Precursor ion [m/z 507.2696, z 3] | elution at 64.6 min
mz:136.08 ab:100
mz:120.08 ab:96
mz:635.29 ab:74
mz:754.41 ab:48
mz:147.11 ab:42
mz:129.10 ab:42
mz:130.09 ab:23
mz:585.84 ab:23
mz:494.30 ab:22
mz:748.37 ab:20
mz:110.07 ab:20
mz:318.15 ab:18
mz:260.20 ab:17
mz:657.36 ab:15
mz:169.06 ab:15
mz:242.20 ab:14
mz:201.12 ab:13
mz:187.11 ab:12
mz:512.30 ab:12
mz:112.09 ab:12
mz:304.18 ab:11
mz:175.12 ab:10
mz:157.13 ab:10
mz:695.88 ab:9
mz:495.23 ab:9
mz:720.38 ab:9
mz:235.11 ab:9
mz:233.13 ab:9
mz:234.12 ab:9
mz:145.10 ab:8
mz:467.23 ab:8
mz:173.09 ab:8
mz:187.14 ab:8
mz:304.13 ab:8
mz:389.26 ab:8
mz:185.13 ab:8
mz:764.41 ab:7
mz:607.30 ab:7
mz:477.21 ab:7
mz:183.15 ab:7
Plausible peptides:
- EGYFRIPYSFIK	near certain, 99%
Calculated mass: 1518.7871 Da
Bonds covered: 8 of 11
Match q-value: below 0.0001
Taxon: Mus musculus
Order not fixed by the main ion series: G2-Y3, R5-I6, S9-F10
Peak labels: 147.11 (y1) | 260.20 (y2) | 494.30 (y4) | 657.36 (y5) | 754.41 (y6) | 512.30 (y8(2+)) | 585.84 (y9(2+)) | 695.88 (y11(2+)) | 129.10 (y1-H2O) | 130.09 (y1-NH3) | 169.06 (b2-H2O) | 635.29 (b5-H2O) | 318.15 (b5-H2O(2+)) | 748.37 (b6-H2O) | 235.11 (int(SF)) | 304.18 (int(FR)) | 495.23 (int(PYSF)) | 112.09 (imm. R-NH3) | 120.08 (imm. F) | 136.08 (imm. Y)

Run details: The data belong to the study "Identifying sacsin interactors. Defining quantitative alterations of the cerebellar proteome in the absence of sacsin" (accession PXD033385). Organisms in this study: Homo sapiens and Mus musculus. Sample conditions: strain: C57BL/6; material: cerebellum; genotype: wild type; extract: whole tissue lysate (8 M urea); method: Orbitrap Exploris 480. Digestion enzyme: trypsin. Precursors were fragmented using HCD.